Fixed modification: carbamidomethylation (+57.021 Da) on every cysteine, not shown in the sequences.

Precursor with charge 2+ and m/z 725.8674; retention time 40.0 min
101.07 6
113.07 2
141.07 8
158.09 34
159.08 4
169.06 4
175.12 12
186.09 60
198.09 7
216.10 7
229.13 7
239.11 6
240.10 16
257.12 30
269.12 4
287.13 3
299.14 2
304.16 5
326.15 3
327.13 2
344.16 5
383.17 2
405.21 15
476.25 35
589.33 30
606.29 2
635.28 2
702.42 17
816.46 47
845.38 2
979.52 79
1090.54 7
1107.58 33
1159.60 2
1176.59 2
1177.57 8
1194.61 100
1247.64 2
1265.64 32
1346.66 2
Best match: NAASQYNLLATER (confidence 99%)
Formula: C61H99N19O22
Calculated mass: 1449.7212 Da
Protein: NADH dehydrogenase [ubiquinone] 1 alpha subcomplex assembly factor 3 (SMACR_02132, A0A8S8ZYC9)
Order not shown by the fragments: N1-A2
Fragment matches:
1194.61	y10
979.52	y8
186.09	b2
816.46	y7
476.25	y4
158.09	a2
1107.58	y9
1265.64	y11
589.33	y5
257.12	b3
702.42	y6
240.10	b3-NH3
405.21	y3
175.12	y1
1177.57	y10-NH3
141.07	AS-H2O internal
198.09	SQ-H2O internal
216.10	SQ internal
229.13	a3
101.07	Q immonium
239.11	b3-H2O
344.16	b4
304.16	y2
159.08	AS internal
169.06	b2-NH3
287.13	y2-NH3
326.15	b4-H2O
1176.59	y10-H2O
1247.64	y11-H2O
635.28	b6
327.13	b4-NH3
845.38	b8-NH3

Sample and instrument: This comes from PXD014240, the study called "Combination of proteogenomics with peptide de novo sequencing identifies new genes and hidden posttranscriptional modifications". Derived from Sordaria macrospora. Conditions of this sample: strain: R19027 (wild type); genotype: wild type; genome: PRJNA391581; material: mycelium; time: 7 days; medium: BMM liquid medium; method: trypsin digestion, pH 8. Cleavage enzyme: trypsin.